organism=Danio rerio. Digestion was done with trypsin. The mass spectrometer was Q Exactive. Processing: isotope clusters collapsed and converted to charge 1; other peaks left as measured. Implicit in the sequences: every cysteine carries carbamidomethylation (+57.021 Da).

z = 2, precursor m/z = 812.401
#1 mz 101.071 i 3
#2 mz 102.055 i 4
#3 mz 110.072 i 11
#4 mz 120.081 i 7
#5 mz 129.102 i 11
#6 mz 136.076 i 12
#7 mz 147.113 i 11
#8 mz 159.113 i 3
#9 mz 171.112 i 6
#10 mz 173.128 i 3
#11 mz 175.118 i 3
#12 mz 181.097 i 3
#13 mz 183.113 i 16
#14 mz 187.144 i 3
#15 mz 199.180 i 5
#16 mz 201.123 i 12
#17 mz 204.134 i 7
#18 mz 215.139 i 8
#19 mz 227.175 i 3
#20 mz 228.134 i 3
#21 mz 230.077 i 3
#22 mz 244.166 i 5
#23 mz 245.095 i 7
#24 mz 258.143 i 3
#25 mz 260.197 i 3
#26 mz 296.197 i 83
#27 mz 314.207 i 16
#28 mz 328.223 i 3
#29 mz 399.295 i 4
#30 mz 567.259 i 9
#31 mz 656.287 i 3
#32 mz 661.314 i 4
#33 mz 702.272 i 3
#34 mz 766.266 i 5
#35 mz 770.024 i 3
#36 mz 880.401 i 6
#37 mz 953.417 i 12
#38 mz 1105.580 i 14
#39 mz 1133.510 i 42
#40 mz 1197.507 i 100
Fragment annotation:
y1: 147.113
y2: 204.134
y6: 661.314
y8: 953.417
y10: 1197.507
b2: 201.123
b3: 314.207
y1-H2O: 129.102
y10-CH4SO: 1133.510
b2-H2O: 183.113
b3-H2O: 296.197
a2: 173.128
TL-CO internal: 187.144
LL-CO internal: 199.180
TL internal: 215.139
LL internal: 227.175
ND internal: 230.077
PM[+15.9949] internal: 245.095
TLL internal: 328.223
PM[+15.9949]YEND internal: 766.266
imm(E): 102.055
imm(Y): 136.076
Top hit: VTLLPM[+15.9949]YENDVEGK
Probability correct: 99%
Monoisotopic mass: 1622.7862 Da
Explained intensity: 80%
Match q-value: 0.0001
From protein: Collagen alpha-1(XII) chain (col12a1b, A0A8M6YUY1)
Species: Danio rerio
Measured neutral mass: 1622.787 Da
Stretches of unproven order: V1-T2, P5-M6, Y7-E8, N9-E12